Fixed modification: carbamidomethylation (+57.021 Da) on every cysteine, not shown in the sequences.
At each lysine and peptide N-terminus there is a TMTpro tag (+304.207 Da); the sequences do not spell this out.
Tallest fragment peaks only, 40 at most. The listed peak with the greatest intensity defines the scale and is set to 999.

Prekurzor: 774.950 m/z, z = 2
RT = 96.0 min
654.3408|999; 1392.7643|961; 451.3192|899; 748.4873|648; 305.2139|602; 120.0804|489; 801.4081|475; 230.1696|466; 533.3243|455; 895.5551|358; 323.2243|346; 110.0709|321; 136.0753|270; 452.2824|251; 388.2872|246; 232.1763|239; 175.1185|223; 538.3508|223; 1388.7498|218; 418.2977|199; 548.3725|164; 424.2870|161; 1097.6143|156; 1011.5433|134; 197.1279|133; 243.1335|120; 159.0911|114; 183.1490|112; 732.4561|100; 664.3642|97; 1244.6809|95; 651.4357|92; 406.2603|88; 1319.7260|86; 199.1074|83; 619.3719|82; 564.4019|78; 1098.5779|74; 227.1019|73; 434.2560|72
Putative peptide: FSDFPLSK [99%]
PTMs: only the fixed ones
Molecular formula: C61[13C]14H115N11[15N]4O19
Explained intensity: 51%
Backbone bonds with an ion: 6 of 7
Species: Mus musculus
Precursor neutral mass: 1547.885 Da
Order taken from the database: S2-D3
Matched peaks: 120.0804 imm. F, 305.2139 intact tag, 424.2870 a1, 451.3192 y1, 452.2824 b1, 538.3508 y2, 651.4357 y3, 654.3408 b3, 748.4873 y4, 801.4081 b4, 895.5551 y5, 1011.5433 b6, 1097.6143 y7, 1098.5779 b7

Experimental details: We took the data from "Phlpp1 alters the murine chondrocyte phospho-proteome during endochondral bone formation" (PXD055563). Organism of origin: Mus musculus. The sample: material: chondrocytes; extract: total protein (unenriched); fraction: 03. Digestion: trypsin. MS instrument: Orbitrap Fusion Lumos.